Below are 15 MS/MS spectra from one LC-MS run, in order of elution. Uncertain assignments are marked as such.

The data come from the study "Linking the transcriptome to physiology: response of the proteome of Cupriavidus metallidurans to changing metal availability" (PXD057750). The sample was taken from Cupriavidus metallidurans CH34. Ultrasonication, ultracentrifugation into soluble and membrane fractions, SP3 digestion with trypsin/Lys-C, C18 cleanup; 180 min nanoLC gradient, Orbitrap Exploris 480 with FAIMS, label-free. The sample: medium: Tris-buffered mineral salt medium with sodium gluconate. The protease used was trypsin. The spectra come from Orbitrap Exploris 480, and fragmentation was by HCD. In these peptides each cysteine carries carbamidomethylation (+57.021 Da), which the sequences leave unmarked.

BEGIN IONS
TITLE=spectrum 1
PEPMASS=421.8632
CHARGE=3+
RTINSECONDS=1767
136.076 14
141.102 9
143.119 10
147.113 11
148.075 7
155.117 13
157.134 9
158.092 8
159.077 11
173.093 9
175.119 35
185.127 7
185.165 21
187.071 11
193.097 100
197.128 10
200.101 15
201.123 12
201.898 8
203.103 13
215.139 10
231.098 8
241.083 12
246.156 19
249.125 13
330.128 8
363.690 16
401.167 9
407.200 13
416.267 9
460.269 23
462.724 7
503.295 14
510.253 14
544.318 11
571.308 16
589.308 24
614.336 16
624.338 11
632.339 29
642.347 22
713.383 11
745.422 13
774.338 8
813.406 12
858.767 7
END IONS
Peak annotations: no assignments
Rank 1: unidentified
Observed mass: 1262.568 Da

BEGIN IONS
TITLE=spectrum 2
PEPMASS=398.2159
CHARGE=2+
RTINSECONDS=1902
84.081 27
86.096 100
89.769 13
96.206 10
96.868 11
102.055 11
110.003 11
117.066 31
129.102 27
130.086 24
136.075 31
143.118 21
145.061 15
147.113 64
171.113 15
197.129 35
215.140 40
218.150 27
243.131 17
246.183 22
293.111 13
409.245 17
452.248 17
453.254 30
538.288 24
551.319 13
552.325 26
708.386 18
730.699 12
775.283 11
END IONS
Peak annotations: y1 +K 147.113 | y2 +V 246.183 | y3 +Y 409.245 | y4 +E 538.288 | y6 +GL 708.386 | b2 +SG 145.061 | y1-H2O 129.102 | y1-NH3 130.086 | a2 117.066 | GL-CO internal 143.118 | GL internal 171.113 | EY internal 293.111 | imm K-NH3 84.081 | imm L/I 86.096 | imm E 102.055 | imm Y 136.075
Rank 1: SGLEYVK (fairly confident, 95%)
Error: -0.2 ppm
Bonds covered: 6 of 6
Protein: Histidinol-phosphate aminotransferase (hisC, Q1LQH3)
Location: 303-309
Protein's organism: Cupriavidus metallidurans
Observed mass: 794.417 Da

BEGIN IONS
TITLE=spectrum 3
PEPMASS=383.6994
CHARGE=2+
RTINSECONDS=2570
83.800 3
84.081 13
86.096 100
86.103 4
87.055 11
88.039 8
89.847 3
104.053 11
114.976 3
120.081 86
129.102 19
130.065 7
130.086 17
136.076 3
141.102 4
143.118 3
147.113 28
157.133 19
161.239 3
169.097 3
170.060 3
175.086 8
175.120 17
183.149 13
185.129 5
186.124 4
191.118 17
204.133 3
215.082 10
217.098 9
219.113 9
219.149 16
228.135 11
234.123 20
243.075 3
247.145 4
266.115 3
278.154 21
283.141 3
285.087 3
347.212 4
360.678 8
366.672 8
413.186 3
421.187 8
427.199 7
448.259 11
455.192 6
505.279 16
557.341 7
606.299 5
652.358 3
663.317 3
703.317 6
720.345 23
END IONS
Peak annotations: y1 +K 147.113 | y2 +M 278.154 | y4 +GI 448.259 | y5 +G 505.279 | y6 +F 652.358 | y1-H2O 129.102 | y1-NH3 130.086 | a1 87.055 | a2 234.123 | GGI internal 228.135 | imm K-NH3 84.081 | imm L/I 86.096 | imm M 104.053 | imm F 120.081
Rank 1: NFGGIMK (leaning, 80%) or other (doubtful, 20%)
Observed mass: 765.384 Da

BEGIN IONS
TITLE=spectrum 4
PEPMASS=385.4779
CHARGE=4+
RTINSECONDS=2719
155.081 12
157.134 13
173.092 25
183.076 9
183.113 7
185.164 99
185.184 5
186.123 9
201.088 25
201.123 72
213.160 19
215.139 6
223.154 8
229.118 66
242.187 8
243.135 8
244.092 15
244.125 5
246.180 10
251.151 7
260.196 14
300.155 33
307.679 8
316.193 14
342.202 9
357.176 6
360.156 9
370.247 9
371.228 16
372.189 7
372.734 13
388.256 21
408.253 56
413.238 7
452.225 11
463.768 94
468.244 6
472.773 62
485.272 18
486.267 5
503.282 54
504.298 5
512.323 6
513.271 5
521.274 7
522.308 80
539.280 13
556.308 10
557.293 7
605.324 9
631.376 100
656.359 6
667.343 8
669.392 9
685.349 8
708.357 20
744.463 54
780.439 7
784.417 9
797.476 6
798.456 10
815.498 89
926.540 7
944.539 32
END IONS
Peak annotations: no assignments
Rank 1: no confident match
Observed mass: 1537.882 Da
Some peaks fit a peptide that may have been co-isolated: IVEAIKDQLK (3+), giving b2 213.160 | y2 260.196 | b3 342.202 | y3 388.256 | b4 413.238 | y4 503.282 | y5 631.376 | y6 744.463 | y7 815.498 | y8 944.539

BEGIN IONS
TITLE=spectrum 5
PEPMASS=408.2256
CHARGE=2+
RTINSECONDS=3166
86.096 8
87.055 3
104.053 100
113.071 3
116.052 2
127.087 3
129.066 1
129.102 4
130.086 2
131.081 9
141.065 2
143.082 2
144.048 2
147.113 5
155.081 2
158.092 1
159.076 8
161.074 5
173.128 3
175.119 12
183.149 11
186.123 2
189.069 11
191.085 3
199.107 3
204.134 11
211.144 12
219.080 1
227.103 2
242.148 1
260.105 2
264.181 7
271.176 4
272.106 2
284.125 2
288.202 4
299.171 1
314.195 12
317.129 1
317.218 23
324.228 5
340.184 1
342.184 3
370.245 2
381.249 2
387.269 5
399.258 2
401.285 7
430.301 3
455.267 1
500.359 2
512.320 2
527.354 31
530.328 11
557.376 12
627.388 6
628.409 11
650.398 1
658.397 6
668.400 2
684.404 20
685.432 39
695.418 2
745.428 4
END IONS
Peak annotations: y1 +R 175.119 | y2 +L 288.202 | y3 +L 401.285 | y4 +E 530.328 | y5 +P 627.388 | y5++ 314.195 | y6 +G 684.404 | b2 +MG 189.069 | y1-NH3 158.092 | y2-NH3 271.176 | y4-H2O 512.320 | a2 161.074 | GP-CO internal 127.087 | GP internal 155.081 | PE-CO internal 199.107 | PE internal 227.103 | GPE internal 284.125 | PEL internal 340.184 | imm L/I 86.096 | imm M 104.053
Rank 1: MGPELLR (fairly confident, 95%)
Error: -0.6 ppm
Bonds covered: 6 of 6
Protein: Proline--tRNA ligase (proS, Q1LIQ4)
Location: 89-95
Protein's organism: Cupriavidus metallidurans
Observed mass: 814.437 Da
Probable co-eluting peptide: ASMPILGK (2+), giving y1 147.113 | b2 159.076 | y2 204.134 | y3 317.218 | y4 430.301 | y5 527.354 | y6 658.397 | y7 745.428

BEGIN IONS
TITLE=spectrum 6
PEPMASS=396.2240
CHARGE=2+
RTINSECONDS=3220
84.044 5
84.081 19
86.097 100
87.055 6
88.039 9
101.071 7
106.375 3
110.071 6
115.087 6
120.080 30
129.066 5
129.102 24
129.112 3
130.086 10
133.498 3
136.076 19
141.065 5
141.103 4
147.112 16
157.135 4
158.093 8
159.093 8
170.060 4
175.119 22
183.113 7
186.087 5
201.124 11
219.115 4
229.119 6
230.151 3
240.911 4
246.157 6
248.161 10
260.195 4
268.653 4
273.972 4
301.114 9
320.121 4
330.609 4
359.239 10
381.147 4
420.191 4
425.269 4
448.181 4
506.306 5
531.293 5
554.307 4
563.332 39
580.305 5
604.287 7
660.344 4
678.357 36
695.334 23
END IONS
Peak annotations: y1 +R 175.119 | y2 +A 246.157 | y3 +L 359.239 | y4 +F 506.306 | y5 +G 563.332 | y6 +D 678.357 | b2 +LD 229.119 | y1-NH3 158.093 | y6-H2O 660.344 | a2 201.124 | imm L/I 86.097 | imm D 88.039 | imm F 120.080 | imm R 129.112
Rank 1: LDGFLAR (tentative, 60%) or LDGFIAR (tentative, 40%)
Leucine and isoleucine cannot be told apart here.
Observed mass: 790.433 Da

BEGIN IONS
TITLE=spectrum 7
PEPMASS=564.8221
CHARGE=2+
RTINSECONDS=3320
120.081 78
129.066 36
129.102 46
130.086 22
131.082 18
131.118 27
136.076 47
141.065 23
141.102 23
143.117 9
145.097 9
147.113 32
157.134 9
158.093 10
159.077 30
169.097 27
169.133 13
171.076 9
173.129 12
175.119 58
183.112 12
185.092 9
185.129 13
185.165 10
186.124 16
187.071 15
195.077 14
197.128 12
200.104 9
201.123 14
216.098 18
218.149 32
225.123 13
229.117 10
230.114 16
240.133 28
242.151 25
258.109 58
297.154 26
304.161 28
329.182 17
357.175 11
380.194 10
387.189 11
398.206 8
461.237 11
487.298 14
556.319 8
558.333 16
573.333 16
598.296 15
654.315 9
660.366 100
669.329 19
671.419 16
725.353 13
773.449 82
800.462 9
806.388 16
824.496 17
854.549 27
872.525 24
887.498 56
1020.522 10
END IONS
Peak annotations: y1 +R 175.119 | y5 487.298 | y6 +A 558.333 | y7 +L 671.419 | y8 +E 800.462 | y9 +S 887.498 | b2 +LQ 242.151 | b3 +S 329.182 | y1-NH3 158.093 | b2-NH3 225.123
Rank 1: LQSELAAAGIR (fairly confident, 95%)
Error: -0.2 ppm
Bonds covered: 6 of 10
Protein: GTP pyrophosphokinase (relA, Q1LP81)
Location: 234-244
Protein's organism: Cupriavidus metallidurans
Observed mass: 1127.630 Da
Probable co-eluting peptide: GTVPAQTASGAFM(+15.99)TLHAHQDAK (4+), giving y1 147.113 | b2 159.077 | y2 218.149 | y4 461.237 | y5 598.296 | y6 669.329 | y7 806.388 | y9 1020.522

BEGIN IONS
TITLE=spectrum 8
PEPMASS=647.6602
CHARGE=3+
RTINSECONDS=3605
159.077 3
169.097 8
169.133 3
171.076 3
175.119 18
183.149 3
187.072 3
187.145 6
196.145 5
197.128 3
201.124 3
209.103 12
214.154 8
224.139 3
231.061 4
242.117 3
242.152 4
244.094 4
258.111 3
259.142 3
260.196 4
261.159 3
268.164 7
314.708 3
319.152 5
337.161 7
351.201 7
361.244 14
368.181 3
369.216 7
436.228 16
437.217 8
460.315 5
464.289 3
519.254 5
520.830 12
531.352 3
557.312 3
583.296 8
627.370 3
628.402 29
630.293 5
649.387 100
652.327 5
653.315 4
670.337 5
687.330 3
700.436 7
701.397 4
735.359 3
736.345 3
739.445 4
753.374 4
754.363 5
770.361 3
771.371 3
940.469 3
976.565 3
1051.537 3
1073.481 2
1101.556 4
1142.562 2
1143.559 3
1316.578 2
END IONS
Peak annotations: y1 +R 175.119 | y5 519.254 | y7 +NH 770.361 | y9 +GL 940.469 | y11 +TT 1142.562 | b2 +QI 242.152 | b2-H2O 224.139 | a2 214.154 | y11 iso1 1143.559
Rank 1: QIVLDTETTGLNHATGDR (leaning, 75%) or other (doubtful, 25%)
Observed mass: 1939.959 Da

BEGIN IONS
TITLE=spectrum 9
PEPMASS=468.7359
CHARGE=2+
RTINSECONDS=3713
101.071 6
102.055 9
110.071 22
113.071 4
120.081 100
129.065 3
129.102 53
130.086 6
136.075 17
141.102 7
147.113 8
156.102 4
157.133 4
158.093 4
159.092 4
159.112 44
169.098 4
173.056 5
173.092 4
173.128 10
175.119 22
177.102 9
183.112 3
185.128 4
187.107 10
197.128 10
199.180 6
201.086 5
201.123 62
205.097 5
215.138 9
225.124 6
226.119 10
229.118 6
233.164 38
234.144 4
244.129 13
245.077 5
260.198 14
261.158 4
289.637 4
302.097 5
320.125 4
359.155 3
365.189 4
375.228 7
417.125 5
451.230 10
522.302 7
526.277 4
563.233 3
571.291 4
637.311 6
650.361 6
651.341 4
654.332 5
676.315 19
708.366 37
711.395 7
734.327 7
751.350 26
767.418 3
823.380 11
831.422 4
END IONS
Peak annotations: y2 +KL 260.198 | y3 +D 375.228 | y6 +GDE 676.315 | y7 +F 823.380 | b2 +LF 261.158 | a2 233.164 | GDE internal 302.097 | FGD internal 320.125 | GDED internal 417.125 | imm E 102.055 | imm F 120.081
Rank 1: LFGDEDKL (tentative, 40%) or other (tentative, 60%)
Observed mass: 935.457 Da

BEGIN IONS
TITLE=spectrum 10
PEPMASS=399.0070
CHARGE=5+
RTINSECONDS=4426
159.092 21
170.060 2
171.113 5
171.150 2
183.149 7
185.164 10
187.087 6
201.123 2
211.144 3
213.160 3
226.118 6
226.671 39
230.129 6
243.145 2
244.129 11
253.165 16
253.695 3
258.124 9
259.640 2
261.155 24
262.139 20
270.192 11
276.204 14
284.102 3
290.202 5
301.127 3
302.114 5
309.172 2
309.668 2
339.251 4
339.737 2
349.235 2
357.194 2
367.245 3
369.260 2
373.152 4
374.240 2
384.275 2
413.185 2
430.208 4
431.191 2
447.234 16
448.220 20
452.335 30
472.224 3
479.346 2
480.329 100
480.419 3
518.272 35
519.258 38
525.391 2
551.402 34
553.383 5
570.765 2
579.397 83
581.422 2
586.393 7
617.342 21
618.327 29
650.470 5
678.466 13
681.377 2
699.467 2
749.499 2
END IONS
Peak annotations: no assignments
Rank 1: none found
Observed mass: 1989.999 Da
Some peaks fit a peptide that may have been co-isolated: LRPIVVAWNK (3+), giving y2 261.155 | b2 270.192 | b3 367.245 | y3 447.234 | b4 480.329 | y4 518.272 | b5 579.397 | y5 617.342 | b6 678.466 | b7 749.499

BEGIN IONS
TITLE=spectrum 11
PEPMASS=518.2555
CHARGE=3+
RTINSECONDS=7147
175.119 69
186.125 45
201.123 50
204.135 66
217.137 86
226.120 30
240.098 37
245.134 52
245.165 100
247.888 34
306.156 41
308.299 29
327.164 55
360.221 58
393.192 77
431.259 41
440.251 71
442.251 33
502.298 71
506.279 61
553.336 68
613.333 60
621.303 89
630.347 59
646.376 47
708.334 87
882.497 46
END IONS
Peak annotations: y1 +R 175.119 | y2 +M 306.156 | y3 +S 393.192 | y4 +L 506.279 | y5 +D 621.303 | y6 +S 708.334 | b2 +ML 245.134 | a2 217.137
Rank 1: MLVVECLSDLSMR (confident, 99%)
Error: -0.8 ppm
Bonds covered: 7 of 12
Protein: Heat shock protein (Hsp33-like) (hslO, Q1LPI2)
Location: 80-92
Protein's organism: Cupriavidus metallidurans
Observed mass: 1551.745 Da
Probable co-eluting peptide: SPAALLEQLQAAGVGK (3+), giving y2 204.135 | b4 327.164 | y4 360.221 | y5 431.259 | b5 440.251 | y6 502.298 | b6 553.336

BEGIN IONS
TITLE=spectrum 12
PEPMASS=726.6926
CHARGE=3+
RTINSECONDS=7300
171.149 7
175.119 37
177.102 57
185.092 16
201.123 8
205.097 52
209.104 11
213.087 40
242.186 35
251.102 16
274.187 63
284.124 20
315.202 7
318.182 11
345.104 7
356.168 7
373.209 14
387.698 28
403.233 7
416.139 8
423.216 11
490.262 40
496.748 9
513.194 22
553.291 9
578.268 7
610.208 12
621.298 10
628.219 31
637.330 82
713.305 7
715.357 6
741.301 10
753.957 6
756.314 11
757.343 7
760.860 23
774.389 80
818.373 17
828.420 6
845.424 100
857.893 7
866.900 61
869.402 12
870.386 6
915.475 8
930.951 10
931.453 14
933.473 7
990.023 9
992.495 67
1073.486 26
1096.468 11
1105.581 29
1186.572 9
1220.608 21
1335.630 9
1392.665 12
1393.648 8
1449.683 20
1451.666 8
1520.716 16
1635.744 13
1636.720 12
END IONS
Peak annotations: no assignments
Rank 1: none found
Observed mass: 2177.056 Da

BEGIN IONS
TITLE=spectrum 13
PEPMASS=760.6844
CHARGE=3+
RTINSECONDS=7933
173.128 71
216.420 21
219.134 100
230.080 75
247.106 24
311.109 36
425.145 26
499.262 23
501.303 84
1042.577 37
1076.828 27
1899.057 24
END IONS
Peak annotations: y2 +SI 219.134 | b2 +YM(+15.99) 311.109 | b3 +N 425.145 | b2-CH4SO 247.106
Rank 1: YM(+15.99)NFDQIEDFKEVADTVSI (tentative, 60%) or other (tentative, 40%)
Observed mass: 2279.031 Da

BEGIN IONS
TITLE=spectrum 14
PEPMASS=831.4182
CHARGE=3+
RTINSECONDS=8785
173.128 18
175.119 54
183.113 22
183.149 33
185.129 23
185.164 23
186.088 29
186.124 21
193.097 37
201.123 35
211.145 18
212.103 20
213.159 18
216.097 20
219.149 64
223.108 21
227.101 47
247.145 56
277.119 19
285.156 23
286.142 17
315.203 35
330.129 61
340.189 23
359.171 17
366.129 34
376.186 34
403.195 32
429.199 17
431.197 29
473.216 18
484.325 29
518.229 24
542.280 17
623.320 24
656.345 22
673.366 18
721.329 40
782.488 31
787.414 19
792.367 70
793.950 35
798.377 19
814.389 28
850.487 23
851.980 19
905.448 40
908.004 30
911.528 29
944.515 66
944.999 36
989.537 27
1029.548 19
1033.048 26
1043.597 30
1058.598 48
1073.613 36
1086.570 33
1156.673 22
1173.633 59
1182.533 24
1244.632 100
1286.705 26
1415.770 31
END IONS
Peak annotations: y1 +R 175.119 | y6 721.329 | y7 +A 792.367 | y8 +L 905.448 | y11 +PEI 1244.632 | b3 +DDV 330.129 | b4 +V 429.199 | b5 +L 542.280
Rank 1: DDVVLAFSASGSVPEILASCDIAR (fairly confident, 90%)
Error: +2.5 ppm
Bonds covered: 8 of 23
Protein: Transcriptional regulator of the RpiR family (Rmet_4771, Q1LDZ3)
Location: 183-206
Protein's organism: Cupriavidus metallidurans
Observed mass: 2491.233 Da
Probable co-eluting peptide: VFELDFEANLPIVR (2+), giving b2 247.145 | b3 376.186 | y4 484.325 | y7 782.488 | y8 911.528 | y9 1058.598 | y11 1286.705

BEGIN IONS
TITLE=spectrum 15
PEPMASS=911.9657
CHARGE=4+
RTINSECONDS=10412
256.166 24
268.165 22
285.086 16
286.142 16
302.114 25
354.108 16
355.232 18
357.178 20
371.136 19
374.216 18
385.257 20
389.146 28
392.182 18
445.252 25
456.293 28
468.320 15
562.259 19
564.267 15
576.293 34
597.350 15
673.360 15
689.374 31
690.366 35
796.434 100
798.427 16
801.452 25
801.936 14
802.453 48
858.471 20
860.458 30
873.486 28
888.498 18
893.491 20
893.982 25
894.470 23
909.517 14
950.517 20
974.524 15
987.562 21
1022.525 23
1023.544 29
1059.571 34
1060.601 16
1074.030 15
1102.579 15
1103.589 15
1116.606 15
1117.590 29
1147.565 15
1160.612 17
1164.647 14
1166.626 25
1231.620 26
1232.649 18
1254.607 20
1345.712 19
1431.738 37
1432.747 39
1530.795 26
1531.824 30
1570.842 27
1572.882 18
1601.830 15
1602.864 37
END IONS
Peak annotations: y3 +PLR 385.257 | y4 +A 456.293 | y7 +PQD 796.434 | y8 +L 909.517 | y10 +EQ 1166.626 | b3 +DLY 392.182 | b5 +AT 564.267
Rank 1: DLYATPVAIGDLQGCAPSFFELLEQLPQDAPLR (tentative, 60%) or other (tentative, 40%)
Observed mass: 3643.834 Da
Probable co-eluting peptide: GVVVLEGVGSPVAPAELTWALIMAAQR (3+), giving b3 256.166 | b4 355.232 | y3 374.216 | y4 445.252 | b5 468.320 | y5 576.293 | y6 689.374 | y14 1570.842